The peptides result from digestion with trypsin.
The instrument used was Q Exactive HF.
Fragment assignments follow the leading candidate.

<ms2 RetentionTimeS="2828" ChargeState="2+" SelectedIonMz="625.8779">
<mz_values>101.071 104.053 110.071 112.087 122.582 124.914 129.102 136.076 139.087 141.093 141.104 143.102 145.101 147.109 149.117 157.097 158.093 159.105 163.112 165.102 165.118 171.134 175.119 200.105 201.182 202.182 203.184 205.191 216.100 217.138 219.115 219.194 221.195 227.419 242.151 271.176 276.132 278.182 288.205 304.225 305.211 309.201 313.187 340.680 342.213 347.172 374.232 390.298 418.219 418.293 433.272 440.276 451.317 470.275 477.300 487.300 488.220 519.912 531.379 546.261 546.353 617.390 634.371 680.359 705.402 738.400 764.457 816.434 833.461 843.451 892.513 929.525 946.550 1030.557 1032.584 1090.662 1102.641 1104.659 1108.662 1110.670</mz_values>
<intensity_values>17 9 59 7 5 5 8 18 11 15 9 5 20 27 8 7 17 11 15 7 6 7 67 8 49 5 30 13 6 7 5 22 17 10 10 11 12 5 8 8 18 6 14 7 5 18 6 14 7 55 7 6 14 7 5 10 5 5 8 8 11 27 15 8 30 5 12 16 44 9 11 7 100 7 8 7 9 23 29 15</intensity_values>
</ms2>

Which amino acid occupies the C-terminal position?
Arginine, written R.

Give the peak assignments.
175.12: y1, 288.21: y2, 487.30: y4, 634.37: y5, 705.40: y6, 833.46: y7, 418.29: b1, 546.35: b2, 617.39: b3, 764.46: b4, 892.51: b5, 158.09: y1-NH3, 271.18: y2-NH3, 342.21: y3-NH3, 470.28: y4-NH3, 816.43: y7-NH3, 390.30: a1, 313.19: int QAL, 347.17: int QAF, 101.07: imm. Q, 112.09: imm. R-NH3, 305.21: tag ion

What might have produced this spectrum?
1. [iTRAQ8plex]-LQAFQALR, very strong

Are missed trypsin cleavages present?
No missed sites.

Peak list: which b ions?
b1, b2, b3, b4 and b5.